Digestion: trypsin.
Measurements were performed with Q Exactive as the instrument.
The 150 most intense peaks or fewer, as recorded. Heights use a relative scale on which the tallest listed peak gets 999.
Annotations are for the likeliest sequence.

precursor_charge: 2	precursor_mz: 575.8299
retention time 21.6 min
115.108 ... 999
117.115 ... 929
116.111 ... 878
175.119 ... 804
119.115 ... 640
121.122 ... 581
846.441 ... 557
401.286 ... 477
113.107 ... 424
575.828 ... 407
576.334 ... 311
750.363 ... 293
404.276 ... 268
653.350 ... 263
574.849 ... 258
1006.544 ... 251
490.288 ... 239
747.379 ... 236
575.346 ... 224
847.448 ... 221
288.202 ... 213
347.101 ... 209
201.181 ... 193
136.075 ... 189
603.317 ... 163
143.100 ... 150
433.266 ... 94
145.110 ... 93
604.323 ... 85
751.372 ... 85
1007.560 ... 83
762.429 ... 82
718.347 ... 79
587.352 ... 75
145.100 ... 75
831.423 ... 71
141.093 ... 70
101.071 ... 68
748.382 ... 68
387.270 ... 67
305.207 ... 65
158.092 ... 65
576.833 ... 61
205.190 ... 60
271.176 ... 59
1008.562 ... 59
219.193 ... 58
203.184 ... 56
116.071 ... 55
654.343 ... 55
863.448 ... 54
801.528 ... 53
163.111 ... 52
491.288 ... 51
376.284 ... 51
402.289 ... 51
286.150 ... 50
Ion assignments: 175.119 = y1 +R | 288.202 = y2 +I | 401.286 = y3 +L | 587.352 = y5 +AD | 747.379 = y6 +C[+57.0215] | 404.276 = b1 +[+304.2054]-V | 750.363 = b4 +C[+57.0215]AD | 863.448 = b5 +L | 158.092 = y1-NH3 | 271.176 = y2-NH3 | 376.284 = a1 | 575.828 = precursor++ | 347.101 = int. C[+57.0215]AD | 113.107 = reporter | 115.108 = reporter | 116.111 = reporter | 117.115 = reporter | 119.115 = reporter | 121.122 = reporter | 402.289 = y3 iso1 | 576.334 = precursor++ iso1 | 576.833 = precursor++ iso2 | 748.382 = y6 iso1 | 751.372 = b4 iso1
Best hit: [+304.2054]-VC[+57.0215]ADLIR
Probability correct: 95%
Modifications: an iTRAQ 8-plex tag on the N-terminus and carbamidomethylation on C2 | Formula: C42[13C]7H87N14[15N]O14S | Monoisotopic mass: 1149.6483 Da | Neutral mass: 1149.645 Da | Order not fixed by the main ion series: A3-D4